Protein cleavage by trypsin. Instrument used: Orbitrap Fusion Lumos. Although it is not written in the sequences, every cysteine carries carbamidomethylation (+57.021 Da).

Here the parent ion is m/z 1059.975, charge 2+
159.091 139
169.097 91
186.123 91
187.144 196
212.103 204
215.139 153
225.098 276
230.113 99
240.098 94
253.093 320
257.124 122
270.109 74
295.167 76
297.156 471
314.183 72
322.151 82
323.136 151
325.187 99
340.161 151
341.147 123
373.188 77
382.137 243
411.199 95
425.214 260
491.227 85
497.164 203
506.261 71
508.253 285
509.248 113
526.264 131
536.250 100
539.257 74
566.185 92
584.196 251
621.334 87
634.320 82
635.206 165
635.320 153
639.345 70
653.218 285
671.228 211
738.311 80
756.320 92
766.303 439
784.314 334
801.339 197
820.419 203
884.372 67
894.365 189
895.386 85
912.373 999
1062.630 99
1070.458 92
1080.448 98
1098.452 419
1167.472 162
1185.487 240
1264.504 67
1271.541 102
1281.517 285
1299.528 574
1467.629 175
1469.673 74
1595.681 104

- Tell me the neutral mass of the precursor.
  First m/z − 1.00728, then × 2: 2117.935 Da.

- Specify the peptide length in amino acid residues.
  18 amino acid residues.

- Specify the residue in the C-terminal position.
  That is tyrosine (Y).

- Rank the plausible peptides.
  DHEDSSLQWSNPAQQTLY (99%)

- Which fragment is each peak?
  - imm(W), 159.091
- int. PA, 169.097
- int. TL-28, 187.144
- int. NP, 212.103
- int. TL, 215.139
- a2, 225.098
- int. QT, 230.113
- b2, 253.093
- int. QQ, 257.124
- y2, 295.167
- int. PAQ, 297.156
- b3, 382.137
- int. NPAQ, 411.199
- int. PAQQ, 425.214
- b4, 497.164
- y4-18, 506.261
- int. PAQQT, 526.264
- b5-18, 566.185
- b5, 584.196
- y5-18, 634.320
- int. PAQQTL, 639.345
- b6-18, 653.218
- b6, 671.228
- a7, 756.320
- b7-18, 766.303
- b7, 784.314
- y7, 820.419
- a8, 884.372
- b8-18, 894.365
- b8, 912.373
- a9, 1070.458
- b9-18, 1080.448
- b9, 1098.452
- b10-18, 1167.472
- b10, 1185.487
- a11, 1271.541
- b11-18, 1281.517
- b11, 1299.528
- b13, 1467.629
- b14, 1595.681

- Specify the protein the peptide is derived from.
  Cell adhesion molecule 3 (CADM3, A0A6J2EDW5), residues 86 to 103.

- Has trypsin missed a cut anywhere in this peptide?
  No missed sites.